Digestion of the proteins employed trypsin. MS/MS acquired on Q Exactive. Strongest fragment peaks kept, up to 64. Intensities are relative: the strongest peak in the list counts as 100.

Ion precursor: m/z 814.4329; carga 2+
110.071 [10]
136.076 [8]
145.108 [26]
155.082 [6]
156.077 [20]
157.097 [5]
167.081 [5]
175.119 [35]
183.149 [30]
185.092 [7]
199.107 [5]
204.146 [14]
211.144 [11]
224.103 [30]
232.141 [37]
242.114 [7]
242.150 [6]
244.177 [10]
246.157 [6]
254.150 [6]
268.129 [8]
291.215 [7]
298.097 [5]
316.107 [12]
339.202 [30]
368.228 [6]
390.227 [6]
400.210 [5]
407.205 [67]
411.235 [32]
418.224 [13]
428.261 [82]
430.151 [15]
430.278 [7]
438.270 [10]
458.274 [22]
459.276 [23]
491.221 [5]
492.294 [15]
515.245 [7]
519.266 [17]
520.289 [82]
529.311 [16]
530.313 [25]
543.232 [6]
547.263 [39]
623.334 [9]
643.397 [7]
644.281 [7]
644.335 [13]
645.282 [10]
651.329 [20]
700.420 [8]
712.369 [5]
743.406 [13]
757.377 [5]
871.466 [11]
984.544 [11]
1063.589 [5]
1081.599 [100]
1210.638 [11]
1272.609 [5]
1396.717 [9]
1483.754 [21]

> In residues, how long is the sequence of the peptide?
Length: 13 residues.

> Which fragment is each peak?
[(175.12, "y1"), (428.26, "y4"), (644.34, "y6"), (743.41, "y7"), (871.47, "y8"), (1081.60, "y10"), (1210.64, "y11"), (1396.72, "y12"), (232.14, "b1"), (418.22, "b2"), (547.26, "b3"), (411.24, "y4-NH3"), (1063.59, "y10-H2O"), (400.21, "b2-H2O"), (204.15, "a1"), (390.23, "a2"), (519.27, "a3"), (155.08, "PG internal"), (157.10, "GV internal"), (183.15, "PL-CO internal"), (211.14, "PL internal"), (242.15, "LQ internal"), (254.15, "PGV internal"), (339.20, "PLQ internal"), (438.27, "PLQV internal"), (145.11, "intact tag")]

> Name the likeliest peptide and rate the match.
1. (itraq4)-SWEPLQVSEPGVR: 0.99